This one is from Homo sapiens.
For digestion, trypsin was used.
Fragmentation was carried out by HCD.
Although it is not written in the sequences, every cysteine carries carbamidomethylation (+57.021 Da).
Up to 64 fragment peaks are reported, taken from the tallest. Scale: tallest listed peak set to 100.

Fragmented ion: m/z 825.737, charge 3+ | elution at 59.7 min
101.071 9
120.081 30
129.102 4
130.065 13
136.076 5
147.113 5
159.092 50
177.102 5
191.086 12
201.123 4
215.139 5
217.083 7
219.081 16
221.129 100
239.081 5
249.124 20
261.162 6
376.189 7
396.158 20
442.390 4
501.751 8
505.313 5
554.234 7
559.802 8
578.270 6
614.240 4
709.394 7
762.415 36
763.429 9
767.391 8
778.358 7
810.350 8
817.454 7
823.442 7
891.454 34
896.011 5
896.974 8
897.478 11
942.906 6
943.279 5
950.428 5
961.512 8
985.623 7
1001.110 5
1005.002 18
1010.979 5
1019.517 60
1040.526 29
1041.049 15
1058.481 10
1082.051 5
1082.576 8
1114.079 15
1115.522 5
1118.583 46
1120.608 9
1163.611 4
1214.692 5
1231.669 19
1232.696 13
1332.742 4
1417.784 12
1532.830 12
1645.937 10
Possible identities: {"TFM(ox)ASEFLDWLVQEGEATTRK": 0.99}
Calculated mass: 2474.1788 Da
Share of listed intensity explained: 68%
Backbone bonds with an ion: 13 of 20
Protein: DEP domain-containing mTOR-interacting protein (DEPTOR, Q8TB45)
Measured neutral mass: 2474.189 Da
Order not fixed by the main ion series: T1-F2, L8-W10, G15-A17, T18-R20
Interpreted peaks:
imm. Q 101.071
imm. F 120.081
y1-H2O+ 129.102
y1+ 147.113
imm. W 159.092
int. M(ox)A-CO 191.086
int. SE 217.083
int. M(ox)A 219.081
a2+ 221.129
b2+ 249.124
int. FL 261.162
int. FLD 376.189
b3+ 396.158
y9-NH3++ 501.751
y4+ 505.313
b5+ 554.234
y10++ 559.802
y7+ 762.415
y14++ 823.442
y8+ 891.454
y15++ 896.974
y15++ iso1 897.478
y17++ 1005.002
y9+ 1019.517
y18++ 1040.526
y10+ 1118.583
y11+ 1231.669